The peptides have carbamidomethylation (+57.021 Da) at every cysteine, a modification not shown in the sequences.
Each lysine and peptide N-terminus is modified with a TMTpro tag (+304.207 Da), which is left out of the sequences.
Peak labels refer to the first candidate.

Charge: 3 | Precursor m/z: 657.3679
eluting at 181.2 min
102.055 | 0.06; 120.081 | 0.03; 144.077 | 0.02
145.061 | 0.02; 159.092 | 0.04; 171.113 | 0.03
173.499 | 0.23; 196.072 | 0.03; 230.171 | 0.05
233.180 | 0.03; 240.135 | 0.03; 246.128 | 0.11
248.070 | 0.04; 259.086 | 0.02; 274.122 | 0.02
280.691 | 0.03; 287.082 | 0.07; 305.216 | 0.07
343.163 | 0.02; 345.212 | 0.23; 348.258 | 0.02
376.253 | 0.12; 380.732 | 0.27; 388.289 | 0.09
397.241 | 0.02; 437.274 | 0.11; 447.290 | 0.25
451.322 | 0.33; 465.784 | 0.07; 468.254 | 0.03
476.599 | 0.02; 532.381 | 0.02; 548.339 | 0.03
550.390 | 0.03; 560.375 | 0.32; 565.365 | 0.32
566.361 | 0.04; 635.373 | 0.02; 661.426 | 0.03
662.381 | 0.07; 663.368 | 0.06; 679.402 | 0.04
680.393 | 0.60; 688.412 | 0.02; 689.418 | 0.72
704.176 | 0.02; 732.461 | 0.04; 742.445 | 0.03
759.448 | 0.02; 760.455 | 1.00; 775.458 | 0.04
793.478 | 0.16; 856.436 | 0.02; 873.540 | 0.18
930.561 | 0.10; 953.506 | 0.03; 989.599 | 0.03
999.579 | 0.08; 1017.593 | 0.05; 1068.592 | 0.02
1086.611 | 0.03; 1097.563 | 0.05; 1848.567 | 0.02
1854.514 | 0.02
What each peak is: 451.322 y1 +K | 565.365 y2 +N | 680.393 y3 +N(+0.98) | 793.478 y4 +L | 397.241 y4++ | 953.506 y5 +C | 1097.563 y7 +GS | 376.253 b1 +A | 447.290 b2 +A | 560.375 b3 +L | 689.418 b4 +E | 760.455 b5 +A | 873.540 b6 +L | 930.561 b7 +G | 1017.593 b8 +S | 548.339 y2-NH3 | 662.381 y3-H2O | 663.368 y3-NH3 | 742.445 b5-H2O | 999.579 b8-H2O | 348.258 a1 | 532.381 a3 | 661.426 a4 | 732.461 a5 | 989.599 a8 | 145.061 int GS | 171.113 int LG | 246.128 int CL-CO | 248.070 int SC | 274.122 int CL | 343.163 int LN(+0.98)N | 102.055 Imm-E | 305.216 tag ion
Best hit: AALEALGSCLN(+0.98)NK (0.99)
Elemental formula: C72[13C]14H146N18[15N]4O27S
Mass error: +1.0 ppm
From protein: Serine hydroxymethyltransferase, mitochondrial (Shmt2, Q9CZN7)
Taxon: Mus musculus
Neutral mass: 1969.082 Da

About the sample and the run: The sample analysed here came from Mus musculus. The digesting enzyme was trypsin. Run on Orbitrap Fusion, fragmented with HCD.